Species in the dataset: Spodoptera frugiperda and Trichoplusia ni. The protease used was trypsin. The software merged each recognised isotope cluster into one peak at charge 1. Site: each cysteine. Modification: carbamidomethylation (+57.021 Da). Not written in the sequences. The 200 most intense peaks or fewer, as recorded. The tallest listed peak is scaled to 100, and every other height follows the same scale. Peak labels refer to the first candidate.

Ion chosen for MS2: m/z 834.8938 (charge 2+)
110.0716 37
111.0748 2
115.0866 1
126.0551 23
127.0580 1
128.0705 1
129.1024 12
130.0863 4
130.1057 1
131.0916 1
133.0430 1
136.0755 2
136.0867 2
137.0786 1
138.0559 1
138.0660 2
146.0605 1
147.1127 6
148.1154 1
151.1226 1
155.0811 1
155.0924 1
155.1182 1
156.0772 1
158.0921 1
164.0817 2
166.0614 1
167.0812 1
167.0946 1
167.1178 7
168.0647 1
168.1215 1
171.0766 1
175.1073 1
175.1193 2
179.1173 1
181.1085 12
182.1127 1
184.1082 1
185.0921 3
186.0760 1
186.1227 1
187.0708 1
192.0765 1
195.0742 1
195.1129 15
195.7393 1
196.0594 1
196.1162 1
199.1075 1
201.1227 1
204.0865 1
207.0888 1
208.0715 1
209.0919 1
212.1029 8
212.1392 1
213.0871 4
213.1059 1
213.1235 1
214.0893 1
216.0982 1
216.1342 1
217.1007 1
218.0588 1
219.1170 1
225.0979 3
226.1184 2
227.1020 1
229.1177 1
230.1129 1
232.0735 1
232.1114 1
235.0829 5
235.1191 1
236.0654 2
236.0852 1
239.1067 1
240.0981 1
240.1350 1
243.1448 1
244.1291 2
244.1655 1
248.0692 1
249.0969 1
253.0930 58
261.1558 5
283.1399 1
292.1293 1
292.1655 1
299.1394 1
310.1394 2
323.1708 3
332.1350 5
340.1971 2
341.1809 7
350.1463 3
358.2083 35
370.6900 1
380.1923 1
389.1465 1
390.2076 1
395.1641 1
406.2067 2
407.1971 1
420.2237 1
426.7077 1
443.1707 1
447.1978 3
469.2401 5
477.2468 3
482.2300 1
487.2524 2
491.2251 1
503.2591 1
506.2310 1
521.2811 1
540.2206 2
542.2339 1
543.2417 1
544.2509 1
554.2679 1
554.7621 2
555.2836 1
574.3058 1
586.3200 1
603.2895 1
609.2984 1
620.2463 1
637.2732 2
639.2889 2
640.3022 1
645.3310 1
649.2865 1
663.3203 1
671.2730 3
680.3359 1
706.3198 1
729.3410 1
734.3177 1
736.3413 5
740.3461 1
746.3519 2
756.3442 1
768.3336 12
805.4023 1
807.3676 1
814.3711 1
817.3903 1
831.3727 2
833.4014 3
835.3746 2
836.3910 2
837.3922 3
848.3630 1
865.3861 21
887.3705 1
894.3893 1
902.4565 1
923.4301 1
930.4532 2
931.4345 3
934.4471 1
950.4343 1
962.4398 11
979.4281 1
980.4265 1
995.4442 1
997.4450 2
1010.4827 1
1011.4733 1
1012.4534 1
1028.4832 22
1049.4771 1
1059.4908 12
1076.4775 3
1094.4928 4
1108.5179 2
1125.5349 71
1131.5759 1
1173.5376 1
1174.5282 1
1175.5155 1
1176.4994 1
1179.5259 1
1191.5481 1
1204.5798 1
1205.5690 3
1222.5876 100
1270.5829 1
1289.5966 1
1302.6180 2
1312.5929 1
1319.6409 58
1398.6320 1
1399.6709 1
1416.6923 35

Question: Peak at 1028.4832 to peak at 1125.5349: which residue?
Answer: A difference of 97.0517 is observed; it matches proline (P), residue mass 97.0528.

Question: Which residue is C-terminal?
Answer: Lysine, symbol K.

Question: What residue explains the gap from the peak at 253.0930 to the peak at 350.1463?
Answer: Delta = 97.0533; match: proline (P) (residue mass 97.0528).

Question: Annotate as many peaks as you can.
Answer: 1222.5876 y11, 1125.5349 y10, 1319.6409 y12, 253.0930 b2, 110.0716 H immonium, 358.2083 y3, 1416.6923 y13, 1028.4832 y9, 195.1129 int(PP), 129.1024 y1-H2O, 212.1029 int(PN), 167.1178 int(PP-CO), 341.1809 y3-NH3, 147.1127 y1, 332.1350 b3-H2O, 235.0829 b2-H2O, 261.1558 y2, 469.2401 y4-H2O, 213.0871 int(DP), 130.0863 y1-NH3, 185.0921 int(DP-CO), 350.1463 b3, 1205.5690 y11-NH3, 447.1978 b4, 477.2468 int(PPPNA), 931.4345 y8, 225.0979 a2, 746.3519 y6, 639.2889 int(PPNACV), 1108.5179 y10-NH3, 340.1971 y3-H2O, 244.1291 y2-NH3, 310.1394 int(DPP), 1302.6180 y12-NH3, 487.2524 y4, 111.0748 H immonium iso1, 554.7621 y10-NH3^2+, 637.2732 int(PPPNAC), 406.2067 int(PPPN), 540.2206 int(PPNAC), 817.3903 y7, 196.1162 int(PP) iso1, 380.1923 int(PPNA), 283.1399 int(PNA), 184.1082 int(PN-CO), 586.3200 y5, 292.1655 int(PPP), 603.2895 y11-NH3^2+, 209.0919 int(EP-H2O), 1204.5798 y11-H2O, 542.2339 b10^2+, 130.1057 y1-H2O iso1, 443.1707 int(PNAC), 923.4301 b9, 1399.6709 y13-NH3, 213.1059 int(PN) iso1, 389.1465 int(CVE), 168.1215 int(PP-CO) iso1, 199.1075 int(EP-CO), 243.1448 y2-H2O, 133.0430 C(cam) immonium, 503.2591 int(PPPPN), 227.1020 int(EP), 506.2310 y9-NH3^2+, 554.2679 y10-H2O^2+, 229.1177 int(VE), 214.0893 int(DP) iso1, 426.7077 b8^2+, 148.1154 y1 iso1, 232.0735 int(AC), 201.1227 int(VE-CO), 236.0852 b2-H2O iso1, 131.0916 y1-NH3 iso1

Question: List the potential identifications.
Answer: HDPPPPPNACVEPNK
Reliability: secure
Runners-up: nothing close